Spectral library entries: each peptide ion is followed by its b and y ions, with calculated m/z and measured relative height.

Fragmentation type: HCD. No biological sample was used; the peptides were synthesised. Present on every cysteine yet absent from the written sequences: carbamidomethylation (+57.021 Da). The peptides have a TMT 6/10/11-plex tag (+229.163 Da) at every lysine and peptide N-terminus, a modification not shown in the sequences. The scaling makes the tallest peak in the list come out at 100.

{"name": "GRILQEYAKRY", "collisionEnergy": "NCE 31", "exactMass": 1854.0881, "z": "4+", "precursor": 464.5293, "ions": [[182.081,5,"y1"],[222.150,11,"b2²⁺"],[278.692,2,"b3²⁺"],[335.234,4,"b4²⁺"],[338.182,1,"y2"],[383.742,10,"y4²⁺"],[399.263,11,"b5²⁺"],[463.785,64,"b6²⁺"],[465.274,100,"y5²⁺"],[506.645,32,"b9³⁺"],[529.795,27,"y6²⁺"],[545.316,18,"b7²⁺"],[580.835,4,"b8²⁺"],[593.825,49,"y7²⁺"],[650.367,18,"y8²⁺"],[706.909,15,"y9²⁺"]]}

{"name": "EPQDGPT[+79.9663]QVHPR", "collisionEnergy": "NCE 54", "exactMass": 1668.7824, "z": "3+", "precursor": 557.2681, "ions": [[175.119,52,"y1"],[205.119,2,"y3²⁺"],[272.172,54,"y2"],[359.213,100,"b1"],[409.231,11,"y3"],[456.266,13,"b2"],[508.299,11,"y4"],[584.324,12,"b3"],[636.358,7,"y5"],[699.351,15,"b4"],[756.373,7,"b5"]]}

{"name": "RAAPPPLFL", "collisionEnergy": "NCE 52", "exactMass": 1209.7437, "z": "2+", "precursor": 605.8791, "ions": [[132.102,2,"y1"],[279.170,3,"y2"],[313.203,100,"b4²⁺"],[361.729,74,"b5²⁺"],[386.271,10,"b1"],[410.256,7,"b6²⁺"],[457.308,6,"b2"],[528.346,9,"b3"],[586.360,1,"y5"],[625.398,2,"b4"]]}

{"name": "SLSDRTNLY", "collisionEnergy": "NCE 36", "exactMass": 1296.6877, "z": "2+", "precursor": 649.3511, "ions": [[182.081,16,"y1"],[295.165,12,"y2"],[317.202,36,"b1"],[394.727,27,"b5²⁺"],[430.286,32,"b2"],[445.251,5,"b6²⁺"],[502.272,41,"b7²⁺"],[517.318,31,"b3"],[558.814,24,"b8²⁺"],[632.345,100,"b4"],[666.357,77,"y5"],[781.384,6,"y6"],[788.446,1,"b5"],[868.416,20,"y7"],[889.494,3,"b6"],[981.500,23,"y8"],[1003.537,4,"b7"]]}

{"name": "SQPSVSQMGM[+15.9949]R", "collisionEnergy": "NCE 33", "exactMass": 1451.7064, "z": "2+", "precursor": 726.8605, "ions": [[175.119,27,"y1"],[317.202,50,"b1"],[379.176,5,"y3"],[445.261,100,"b2"],[504.734,3,"y9²⁺"],[629.346,15,"b4"],[725.307,5,"y6"],[728.414,25,"b5"],[815.446,11,"b6"],[943.505,19,"b7"],[1008.460,27,"y9"],[1074.545,12,"b8"],[1131.567,11,"b9"],[1136.519,5,"y10"]]}

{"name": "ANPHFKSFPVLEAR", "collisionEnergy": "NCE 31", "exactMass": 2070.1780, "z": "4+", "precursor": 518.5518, "ions": [[175.119,10,"y1"],[246.156,24,"y2"],[301.207,3,"b1"],[325.185,33,"b4²⁺"],[342.706,16,"y6²⁺"],[375.199,6,"y3"],[385.234,34,"b6³⁺"],[398.719,11,"b5²⁺"],[414.245,34,"b7³⁺"],[415.250,38,"b2"],[463.268,41,"b8³⁺"],[488.283,24,"y4"],[495.619,4,"b9³⁺"],[512.303,14,"b3"],[520.635,1,"y11³⁺"],[528.641,17,"b10³⁺"],[552.986,5,"y12³⁺"],[566.336,8,"b11³⁺"],[577.348,6,"b6²⁺"],[587.351,19,"y5"],[609.350,13,"b12³⁺"],[620.864,6,"b7²⁺"],[633.029,2,"b13³⁺"],[638.385,42,"y9²⁺"],[649.362,7,"b4"],[684.404,100,"y6"],[694.398,20,"b8²⁺"],[711.919,70,"y10²⁺"],[780.448,6,"y11²⁺"],[792.459,3,"b10²⁺"],[831.472,6,"y7"],[849.001,1,"b11²⁺"],[918.504,13,"y8"]]}

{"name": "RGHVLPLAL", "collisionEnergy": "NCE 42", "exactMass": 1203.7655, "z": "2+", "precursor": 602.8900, "ions": [[132.102,11,"y1"],[203.139,12,"y2"],[316.223,3,"y3"],[340.214,61,"b4²⁺"],[386.271,10,"b1"],[396.756,100,"b5²⁺"],[413.276,10,"y4"],[443.293,6,"b2"],[445.282,74,"b6²⁺"],[501.824,24,"b7²⁺"],[537.343,4,"b8²⁺"],[580.352,27,"b3"],[679.420,30,"b4"],[792.504,28,"b5"],[1002.641,1,"b7"]]}

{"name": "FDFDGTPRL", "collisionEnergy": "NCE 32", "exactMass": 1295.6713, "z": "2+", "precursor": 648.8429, "ions": [[377.239,10,"b1"],[385.256,10,"y3"],[486.303,1,"y4"],[492.266,40,"b2"],[543.325,100,"y5"],[583.296,25,"b8²⁺"],[639.334,5,"b3"],[658.352,4,"y6"],[754.361,74,"b4"],[805.420,19,"y7"],[811.382,7,"b5"],[912.430,19,"b6"],[920.447,6,"y8"]]}

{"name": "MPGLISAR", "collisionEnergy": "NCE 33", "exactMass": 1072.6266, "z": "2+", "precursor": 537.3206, "ions": [[175.119,47,"y1"],[246.156,4,"y2"],[357.219,6,"y7²⁺"],[361.211,100,"b1"],[446.272,2,"y4"],[515.285,5,"b3"],[616.378,2,"y6"],[628.369,18,"b4"],[713.430,61,"y7"],[741.453,10,"b5"],[828.485,6,"b6"],[899.522,5,"b7"]]}

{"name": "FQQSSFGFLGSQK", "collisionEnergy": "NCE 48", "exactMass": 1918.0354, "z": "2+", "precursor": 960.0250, "ions": [[376.276,40,"y1"],[377.239,100,"b1"],[504.334,15,"y2"],[505.297,74,"b2"],[591.366,15,"y3"],[633.356,36,"b3"],[648.388,24,"y4"],[720.388,24,"b4"],[761.472,7,"y5"],[807.420,22,"b5"],[954.488,8,"b6"],[965.562,5,"y7"],[1011.510,16,"b7"],[1112.630,3,"y8"],[1158.578,3,"b8"]]}

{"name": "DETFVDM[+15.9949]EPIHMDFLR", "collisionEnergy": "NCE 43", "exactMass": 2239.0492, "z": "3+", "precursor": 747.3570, "ions": [[175.119,66,"y1"],[288.203,8,"y2"],[345.197,40,"b1"],[409.703,35,"y6²⁺"],[435.271,88,"y3"],[466.245,1,"y7²⁺"],[474.240,52,"b2"],[514.771,2,"y8²⁺"],[550.298,30,"y4"],[575.287,100,"b3"],[681.339,43,"y5"],[722.356,94,"b4"],[818.398,34,"y6"],[821.424,22,"b5"],[931.482,8,"y7"],[936.451,64,"b6"],[1028.535,27,"y8"],[1083.487,3,"b7"]]}